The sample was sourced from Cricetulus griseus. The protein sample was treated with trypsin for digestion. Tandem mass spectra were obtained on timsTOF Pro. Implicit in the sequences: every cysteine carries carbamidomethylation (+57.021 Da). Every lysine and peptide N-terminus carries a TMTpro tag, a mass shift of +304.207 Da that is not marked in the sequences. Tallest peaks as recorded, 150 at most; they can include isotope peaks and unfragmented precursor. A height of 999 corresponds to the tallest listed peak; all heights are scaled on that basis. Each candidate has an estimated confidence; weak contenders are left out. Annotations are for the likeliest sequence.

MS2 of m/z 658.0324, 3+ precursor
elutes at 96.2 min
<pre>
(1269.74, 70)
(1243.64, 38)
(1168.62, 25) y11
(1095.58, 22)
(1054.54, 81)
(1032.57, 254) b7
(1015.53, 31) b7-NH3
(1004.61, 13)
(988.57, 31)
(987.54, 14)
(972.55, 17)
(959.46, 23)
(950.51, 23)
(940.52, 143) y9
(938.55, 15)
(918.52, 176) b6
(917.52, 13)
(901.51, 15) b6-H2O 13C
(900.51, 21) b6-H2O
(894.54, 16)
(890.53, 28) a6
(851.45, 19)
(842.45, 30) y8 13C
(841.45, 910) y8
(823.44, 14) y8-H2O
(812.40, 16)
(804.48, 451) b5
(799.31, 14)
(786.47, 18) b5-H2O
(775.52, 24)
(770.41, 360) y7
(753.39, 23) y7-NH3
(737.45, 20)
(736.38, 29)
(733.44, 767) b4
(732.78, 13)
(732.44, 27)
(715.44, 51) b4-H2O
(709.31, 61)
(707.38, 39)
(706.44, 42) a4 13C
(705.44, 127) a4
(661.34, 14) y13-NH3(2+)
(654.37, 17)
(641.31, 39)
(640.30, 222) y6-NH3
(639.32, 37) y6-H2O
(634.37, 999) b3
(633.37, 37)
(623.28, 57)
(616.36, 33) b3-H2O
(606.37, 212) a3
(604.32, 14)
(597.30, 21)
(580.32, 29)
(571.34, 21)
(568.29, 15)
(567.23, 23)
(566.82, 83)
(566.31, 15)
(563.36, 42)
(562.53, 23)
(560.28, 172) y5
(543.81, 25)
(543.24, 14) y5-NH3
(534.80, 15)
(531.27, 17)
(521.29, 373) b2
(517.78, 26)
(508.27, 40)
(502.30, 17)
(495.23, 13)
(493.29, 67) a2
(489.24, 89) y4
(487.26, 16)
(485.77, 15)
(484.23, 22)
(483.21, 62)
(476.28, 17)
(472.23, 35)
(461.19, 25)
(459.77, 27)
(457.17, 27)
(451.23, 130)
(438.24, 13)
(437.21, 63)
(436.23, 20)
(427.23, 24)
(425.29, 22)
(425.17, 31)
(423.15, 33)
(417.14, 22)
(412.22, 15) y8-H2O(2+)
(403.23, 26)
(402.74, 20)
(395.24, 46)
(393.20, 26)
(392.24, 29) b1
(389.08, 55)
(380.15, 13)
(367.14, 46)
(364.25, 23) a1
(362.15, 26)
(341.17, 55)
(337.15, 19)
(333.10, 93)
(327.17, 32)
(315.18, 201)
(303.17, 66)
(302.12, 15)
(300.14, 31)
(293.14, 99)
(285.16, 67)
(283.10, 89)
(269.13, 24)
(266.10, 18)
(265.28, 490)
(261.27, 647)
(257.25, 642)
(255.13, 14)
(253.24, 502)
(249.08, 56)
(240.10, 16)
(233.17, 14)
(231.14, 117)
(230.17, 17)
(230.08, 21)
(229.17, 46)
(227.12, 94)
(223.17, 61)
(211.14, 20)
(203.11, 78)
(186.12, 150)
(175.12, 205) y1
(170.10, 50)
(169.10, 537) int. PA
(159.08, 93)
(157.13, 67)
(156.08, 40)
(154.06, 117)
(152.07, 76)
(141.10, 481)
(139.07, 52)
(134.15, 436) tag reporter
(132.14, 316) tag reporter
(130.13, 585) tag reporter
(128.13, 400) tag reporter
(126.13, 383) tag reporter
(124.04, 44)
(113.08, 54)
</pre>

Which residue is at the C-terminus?
Arginine, i.e. R.

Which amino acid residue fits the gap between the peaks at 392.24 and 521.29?
They sit 129.05 apart, and that matches glutamate (E) (residue mass 129.04).

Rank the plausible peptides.
* SELVANNVALPAGEQR, 99%

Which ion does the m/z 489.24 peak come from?
The identity of the m/z 489.24 peak is y4: the last 4 residues (GEQR), charge 1+.

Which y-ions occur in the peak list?
y1, y4, y5, y7, y8, y9 and y11.

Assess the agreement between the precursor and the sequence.
Expected m/z 658.0309; deviation +2.2 ppm.

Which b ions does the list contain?
b1, b2, b3, b4, b5, b6 and b7.